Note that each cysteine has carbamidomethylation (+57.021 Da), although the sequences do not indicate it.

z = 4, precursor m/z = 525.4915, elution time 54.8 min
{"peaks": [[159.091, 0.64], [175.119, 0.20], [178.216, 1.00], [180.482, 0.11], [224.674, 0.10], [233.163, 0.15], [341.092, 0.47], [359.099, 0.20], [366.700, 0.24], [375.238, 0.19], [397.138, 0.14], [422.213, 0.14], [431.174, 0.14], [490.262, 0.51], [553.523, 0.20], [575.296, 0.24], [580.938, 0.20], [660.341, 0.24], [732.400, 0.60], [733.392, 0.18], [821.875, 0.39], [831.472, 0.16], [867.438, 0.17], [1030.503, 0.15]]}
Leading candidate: ESCVFHQGCYVK(+114.04)DLSR
Estimated probability: 90%
Monoisotopic mass: 2097.9360 Da
Precursor error: +0.4 ppm
Bonds covered: 5 of 15
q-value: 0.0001
Precursor neutral mass: 2097.937 Da
Order not fixed by the main ion series: E1-Y10, L14-S15
Peak identities:
732.400: y5
490.262: y4
366.700: y5²⁺
359.099: b3-H2O
175.119: y1
375.238: y3
831.472: y6

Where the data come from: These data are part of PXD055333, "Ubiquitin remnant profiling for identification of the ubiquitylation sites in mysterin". The sample material stems from Homo sapiens. Experimental condition: strain: HEK293T; material: cells; genotype: mysterin RING finger mutant (H4014N) overexpression; extract: K-ε-GG ubiquitin remnant peptide enrichment. Digest: trypsin. Data were collected with HCD fragmentation on Orbitrap Fusion Lumos.